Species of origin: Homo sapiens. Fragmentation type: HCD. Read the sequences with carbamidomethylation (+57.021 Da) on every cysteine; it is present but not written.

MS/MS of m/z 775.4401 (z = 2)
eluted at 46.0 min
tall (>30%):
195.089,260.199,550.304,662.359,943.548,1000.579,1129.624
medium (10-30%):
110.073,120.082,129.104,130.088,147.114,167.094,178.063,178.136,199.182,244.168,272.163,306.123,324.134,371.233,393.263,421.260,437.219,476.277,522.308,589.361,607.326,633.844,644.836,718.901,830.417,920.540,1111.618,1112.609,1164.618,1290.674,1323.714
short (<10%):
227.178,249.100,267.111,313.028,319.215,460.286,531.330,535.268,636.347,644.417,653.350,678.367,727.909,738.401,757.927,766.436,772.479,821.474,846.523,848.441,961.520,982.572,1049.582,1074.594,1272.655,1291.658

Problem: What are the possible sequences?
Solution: LIGHEGPGSLLSELK (confidence 99%)

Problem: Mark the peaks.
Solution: 110.073: imm H, 129.104: y1-H2O, 130.088: y1-NH3, 147.114: y1, 167.094: internal-GH-CO, 195.089: internal-GH, 199.182: a2, 227.178: b2, 249.100: internal-HE-H2O, 260.199: y2, 267.111: internal-HE, 306.123: internal-GHE-H2O, 324.134: internal-GHE, 371.233: y3-H2O, 393.263: a4, 421.260: b4, 437.219: internal-IGHE, 476.277: y4, 522.308: a5, 550.304: b5, 589.361: y5, 607.326: b6, 633.844: y12 2+, 653.350: y13-H2O 2+, 662.359: y13 2+, 718.901: y14 2+, 766.436: p-H2O 2+, 830.417: b9-H2O, 848.441: b9, 943.548: y9, 961.520: b10, 982.572: y10-H2O, 1000.579: y10, 1111.618: y11-H2O, 1129.624: y11, 1290.674: b13, 1323.714: y13

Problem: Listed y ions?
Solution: y1, y2, y4, y5, y9, y10, y11, y12, y13 and y14.

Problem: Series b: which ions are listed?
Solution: b2, b4, b5, b6, b9, b10 and b13.

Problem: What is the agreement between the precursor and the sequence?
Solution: Compared with the calculated m/z (775.4329), the error amounts to +9.3 ppm.